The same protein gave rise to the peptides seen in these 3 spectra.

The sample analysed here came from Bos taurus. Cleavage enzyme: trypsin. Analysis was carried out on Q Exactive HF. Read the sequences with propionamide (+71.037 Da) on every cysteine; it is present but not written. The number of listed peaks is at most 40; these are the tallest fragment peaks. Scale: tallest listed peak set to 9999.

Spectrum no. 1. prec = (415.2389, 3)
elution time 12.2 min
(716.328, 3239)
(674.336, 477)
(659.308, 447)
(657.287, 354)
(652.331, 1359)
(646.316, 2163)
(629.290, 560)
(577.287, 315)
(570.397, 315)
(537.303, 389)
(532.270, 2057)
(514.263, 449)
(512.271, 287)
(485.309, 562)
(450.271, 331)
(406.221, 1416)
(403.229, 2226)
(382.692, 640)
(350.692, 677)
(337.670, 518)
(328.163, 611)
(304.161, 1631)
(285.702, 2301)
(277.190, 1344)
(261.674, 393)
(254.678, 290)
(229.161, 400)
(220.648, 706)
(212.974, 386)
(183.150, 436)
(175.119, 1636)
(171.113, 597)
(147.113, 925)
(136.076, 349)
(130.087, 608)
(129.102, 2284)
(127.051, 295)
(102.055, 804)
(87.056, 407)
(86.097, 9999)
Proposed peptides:
1) KKEVINEVER, probability 0.99
Marked peaks: 86.10 [Imm-L/I], 87.06 [Imm-N], 102.06 [Imm-E], 129.10 [b2++], 175.12 [y1], 304.16 [y2], 403.23 [y3], 485.31 [b4], 514.26 [y4-H2O], 532.27 [y4], 629.29 [y5-NH3], 646.32 [y5]

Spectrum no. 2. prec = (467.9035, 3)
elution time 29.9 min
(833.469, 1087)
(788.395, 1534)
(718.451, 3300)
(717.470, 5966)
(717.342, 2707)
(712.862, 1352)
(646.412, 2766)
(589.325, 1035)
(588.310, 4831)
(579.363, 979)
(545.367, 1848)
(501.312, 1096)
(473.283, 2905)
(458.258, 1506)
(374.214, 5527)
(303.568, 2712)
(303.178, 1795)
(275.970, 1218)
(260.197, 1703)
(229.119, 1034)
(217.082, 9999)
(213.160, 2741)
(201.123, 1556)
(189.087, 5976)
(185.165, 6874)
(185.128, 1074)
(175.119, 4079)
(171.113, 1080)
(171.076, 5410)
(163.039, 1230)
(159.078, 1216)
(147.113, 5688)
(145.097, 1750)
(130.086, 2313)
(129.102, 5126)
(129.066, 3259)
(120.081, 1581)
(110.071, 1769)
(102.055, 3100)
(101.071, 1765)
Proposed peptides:
1) VIGTNEAEDVAQR, probability 0.99
Marked peaks: 101.07 [Imm-Q], 102.06 [Imm-E], 175.12 [y1], 185.17 [a2], 213.16 [b2], 303.18 [y2], 374.21 [y3], 473.28 [y4], 588.31 [y5], 788.40 [y7]

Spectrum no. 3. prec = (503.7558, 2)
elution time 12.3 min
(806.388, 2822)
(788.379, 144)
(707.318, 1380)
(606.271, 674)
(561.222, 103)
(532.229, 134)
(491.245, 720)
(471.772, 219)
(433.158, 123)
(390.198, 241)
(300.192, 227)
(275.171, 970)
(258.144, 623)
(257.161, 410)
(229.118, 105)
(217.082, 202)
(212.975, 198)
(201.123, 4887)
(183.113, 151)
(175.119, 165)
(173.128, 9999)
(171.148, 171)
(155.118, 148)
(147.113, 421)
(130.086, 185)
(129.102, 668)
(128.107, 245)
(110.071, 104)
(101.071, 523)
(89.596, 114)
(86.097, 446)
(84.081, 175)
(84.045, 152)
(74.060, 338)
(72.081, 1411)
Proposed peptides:
1) TVVTDTDQK, probability 0.99
Marked peaks: 72.08 [Imm-V], 74.06 [a1], 84.05 [Imm-Q-NH3], 84.08 [Imm-K-NH3], 101.07 [Imm-Q], 129.10 [y1-H2O], 130.09 [y1-NH3], 147.11 [y1], 173.13 [a2], 183.11 [b2-H2O], 201.12 [b2], 217.08 [int TD], 257.16 [y2-H2O], 258.14 [y2-NH3], 275.17 [y2], 300.19 [b3], 390.20 [y3], 433.16 [int TDTD], 491.25 [y4], 606.27 [y5], 707.32 [y6], 788.38 [y7-H2O], 806.39 [y7]

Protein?
non-specific serine/threonine protein kinase (SLK, G3X696).

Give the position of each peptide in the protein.
VIGTNEAEDVAQR (549-561), TVVTDTDQK (659-667), KKEVINEVER (931-940).

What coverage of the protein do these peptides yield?
The sequence coverage is 32 of 1240 residues, equal to 3%.